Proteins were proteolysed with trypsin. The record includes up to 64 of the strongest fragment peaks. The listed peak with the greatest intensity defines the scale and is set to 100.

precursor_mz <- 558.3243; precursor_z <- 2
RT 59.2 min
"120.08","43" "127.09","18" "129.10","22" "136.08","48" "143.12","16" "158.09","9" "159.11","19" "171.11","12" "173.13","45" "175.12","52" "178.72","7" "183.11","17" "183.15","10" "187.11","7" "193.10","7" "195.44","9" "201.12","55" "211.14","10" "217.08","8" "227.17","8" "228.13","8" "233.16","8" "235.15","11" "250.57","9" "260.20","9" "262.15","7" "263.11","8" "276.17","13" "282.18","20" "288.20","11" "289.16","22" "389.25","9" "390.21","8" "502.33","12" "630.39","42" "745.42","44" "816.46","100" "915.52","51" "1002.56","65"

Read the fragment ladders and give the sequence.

In neutral form, the 2+ precursor at m/z 558.3243 has a mass of 1114.634 Da.

Series: y; read from: C-terminus; start: water plus a proton (19.018):
y1 175.12: +156.10 = R
y2 276.17: +101.05 = T
y3 389.25: +113.08 = L/I
y4 502.33: +113.08 = L/I
y5 630.39: +128.06 = Q
y6 745.42: +115.03 = D
y7 816.46: +71.04 = A
y8 915.52: +99.06 = V
y9 1002.56: +87.04 = S
What remains between the final y ion and the whole peptide (MH+)? 113.08 = L/I

ISVADQLLTR is the matched peptide, and its calculated mass is 1114.635 Da. The steps do not tell L from I, so the letters chosen there are not shown by the ladders.

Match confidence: 0.99
Peak assignments:
ion	m/z
internal-VA-CO	143.12
y1-NH3	158.09
internal-SV-CO	159.11
internal-VA	171.11
a2	173.13
y1	175.12
b2-H2O	183.11
internal-SV	187.11
b2	201.12
internal-LL	227.17
y2	276.17
b3-H2O	282.18
y3	389.25
y4	502.33
y5	630.39
y6	745.42
y7	816.46
y8	915.52
y9	1002.56